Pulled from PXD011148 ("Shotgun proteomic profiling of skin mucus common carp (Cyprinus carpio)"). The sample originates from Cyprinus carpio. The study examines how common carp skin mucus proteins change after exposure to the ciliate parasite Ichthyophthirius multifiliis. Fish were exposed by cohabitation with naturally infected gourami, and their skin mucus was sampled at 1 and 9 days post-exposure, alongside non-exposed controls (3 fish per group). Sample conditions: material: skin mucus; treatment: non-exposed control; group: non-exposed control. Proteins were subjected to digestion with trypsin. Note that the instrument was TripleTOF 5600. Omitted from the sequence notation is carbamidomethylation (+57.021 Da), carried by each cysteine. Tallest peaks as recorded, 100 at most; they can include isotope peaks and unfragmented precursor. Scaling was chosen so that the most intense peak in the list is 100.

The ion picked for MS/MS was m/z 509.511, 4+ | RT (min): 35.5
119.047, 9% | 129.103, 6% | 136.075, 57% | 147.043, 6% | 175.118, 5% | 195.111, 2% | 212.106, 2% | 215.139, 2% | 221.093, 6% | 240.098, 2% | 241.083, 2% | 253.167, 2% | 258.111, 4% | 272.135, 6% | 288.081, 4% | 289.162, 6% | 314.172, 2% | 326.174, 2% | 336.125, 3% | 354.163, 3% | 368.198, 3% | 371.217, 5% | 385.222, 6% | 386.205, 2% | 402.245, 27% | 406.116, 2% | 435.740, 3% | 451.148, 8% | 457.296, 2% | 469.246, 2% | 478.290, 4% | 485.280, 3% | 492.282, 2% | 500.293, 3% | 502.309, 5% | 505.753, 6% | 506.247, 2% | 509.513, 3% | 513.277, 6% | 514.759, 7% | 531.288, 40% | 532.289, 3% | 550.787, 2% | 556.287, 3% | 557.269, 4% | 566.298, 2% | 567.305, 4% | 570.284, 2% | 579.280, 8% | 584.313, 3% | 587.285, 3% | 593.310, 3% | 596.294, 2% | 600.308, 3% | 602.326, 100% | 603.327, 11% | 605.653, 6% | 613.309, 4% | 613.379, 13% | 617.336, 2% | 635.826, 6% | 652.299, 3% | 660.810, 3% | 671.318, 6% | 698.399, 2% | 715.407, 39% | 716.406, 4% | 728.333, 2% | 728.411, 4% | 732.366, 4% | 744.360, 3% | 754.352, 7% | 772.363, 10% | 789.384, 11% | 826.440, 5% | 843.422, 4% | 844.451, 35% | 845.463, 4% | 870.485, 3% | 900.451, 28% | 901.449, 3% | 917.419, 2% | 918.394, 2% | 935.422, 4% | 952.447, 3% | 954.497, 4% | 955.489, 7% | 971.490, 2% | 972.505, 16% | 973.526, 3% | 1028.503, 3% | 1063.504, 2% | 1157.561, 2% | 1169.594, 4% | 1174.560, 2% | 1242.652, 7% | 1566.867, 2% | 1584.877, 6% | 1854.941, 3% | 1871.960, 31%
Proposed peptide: YGDDLRNTKQEIAELNR
Certainty: confident
PTMs: none
Share of listed intensity explained: 68%
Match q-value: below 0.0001
Observed mass: 2034.015 Da
Residues whose order the peaks leave open: L5-T8
Assignments: Imm-Y (136.075), y1 (175.118), b2 (221.093), int QE-H2O (240.098), int QE (258.111), y2-NH3 (272.135), int GDD (288.081), y2 (289.162), int EIA (314.172), b3 (336.125), y3-NH3 (385.222), int KQE (386.205), y3 (402.245), b4 (451.148), int LRNT (485.280), int RNTK (500.293), parent++++ (509.513), y4-H2O (513.277), y4 (531.288), y4 iso1 (532.289), y14+++ (567.305), y5-H2O (584.313), b10-H2O++ (587.285), b10++ (596.294), y5 (602.326), y5 iso1 (603.327), y15+++ (605.653), b11-NH3++ (652.299), b11++ (660.810), y6 (715.407), y6 iso1 (716.406), b13-NH3++ (744.360), y7-H2O (826.440), y7 (844.451), y7 iso1 (845.463), b8-H2O (917.419), b8-NH3 (918.394), b8 (935.422), y8-H2O (954.497), y8-NH3 (955.489), y8 (972.505), b9 (1063.504), b10-NH3 (1174.560), y13-H2O (1566.867), y13 (1584.877), y16-NH3 (1854.941), y16 (1871.960)